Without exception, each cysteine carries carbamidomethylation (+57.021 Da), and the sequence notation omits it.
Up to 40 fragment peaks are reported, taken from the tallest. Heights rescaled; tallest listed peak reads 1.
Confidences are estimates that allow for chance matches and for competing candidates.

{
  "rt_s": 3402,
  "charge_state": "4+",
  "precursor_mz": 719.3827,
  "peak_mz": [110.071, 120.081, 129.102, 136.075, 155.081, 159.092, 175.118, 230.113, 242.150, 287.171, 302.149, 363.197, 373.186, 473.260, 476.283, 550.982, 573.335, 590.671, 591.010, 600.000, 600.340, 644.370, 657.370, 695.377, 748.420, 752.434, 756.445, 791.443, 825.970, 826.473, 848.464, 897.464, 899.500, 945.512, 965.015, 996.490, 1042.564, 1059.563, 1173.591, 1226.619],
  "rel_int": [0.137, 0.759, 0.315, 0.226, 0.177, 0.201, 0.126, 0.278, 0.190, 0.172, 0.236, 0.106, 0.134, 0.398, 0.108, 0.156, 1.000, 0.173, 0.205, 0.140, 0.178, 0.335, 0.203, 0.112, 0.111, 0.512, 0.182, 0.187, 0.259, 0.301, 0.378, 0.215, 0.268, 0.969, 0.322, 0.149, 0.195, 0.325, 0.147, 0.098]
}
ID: KLAVNMVPFPRLHFFMPGFAPLTSR isolated at M+1 (0.90)
PTMs: none
Theoretical neutral mass: 2872.5397 Da
Intensity explained: 77%
Bonds covered: 13 of 24
Peak identities:
ion	m/z
y_1	175.118
y_3	363.197
y_4	476.283
y_5	573.335
y_5^2	287.171
y_6	644.370
y_7	791.443
y_8	848.464
y_9	945.512
y_9^2	473.260
y_18^2	1059.563
b_6	657.370
b_7	756.445
b_13^2	752.434
b_14^2	825.970
b_14^3	550.982
b_15^2	899.500
b_15^3	600.000
b_16^2	965.015
PG internal	155.081
PGF internal	302.149
PGFA internal	373.186
PFPRLH internal	748.420
immonium H	110.071
immonium F	120.081
b_15^3 M+1	600.340
b_14^2 M+1	826.473

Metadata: Sample organism: Homo sapiens. enzyme=trypsin. Which fragmentation method? HCD.